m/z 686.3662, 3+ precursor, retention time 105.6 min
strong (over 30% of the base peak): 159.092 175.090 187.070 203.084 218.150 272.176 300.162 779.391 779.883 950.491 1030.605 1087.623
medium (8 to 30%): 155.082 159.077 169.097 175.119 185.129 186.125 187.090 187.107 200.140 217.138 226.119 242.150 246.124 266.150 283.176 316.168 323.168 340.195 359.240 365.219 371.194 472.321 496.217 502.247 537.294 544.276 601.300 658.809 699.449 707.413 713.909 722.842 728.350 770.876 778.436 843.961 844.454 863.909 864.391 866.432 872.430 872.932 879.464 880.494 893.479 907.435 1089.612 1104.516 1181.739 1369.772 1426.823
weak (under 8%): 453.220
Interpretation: DAIAMEGPK(cam)GPYANLIAIR
Confidence: likely, 70%
Precursor neutral mass: 2056.077 Da
Peak identities: 175.119 is y1, 359.240 is y3, 472.321 is y4, 699.449 is y6, 1030.605 is y9, 1087.623 is y10, 1369.772 is y12, 1426.823 is y13, 713.909 is y13^2, 778.436 is y14^2, 843.961 is y15^2, 879.464 is y16^2, 187.070 is b2, 371.194 is b4, 159.077 is a2, 316.168 is IAM internal, 340.195 is GPK(cam) internal

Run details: Material from Cupriavidus metallidurans CH34 was analysed. Experimental condition: medium: Tris-buffered mineral salt medium with sodium gluconate. The protease here was trypsin. The instrument was Orbitrap Exploris 480, and the fragmentation method was HCD.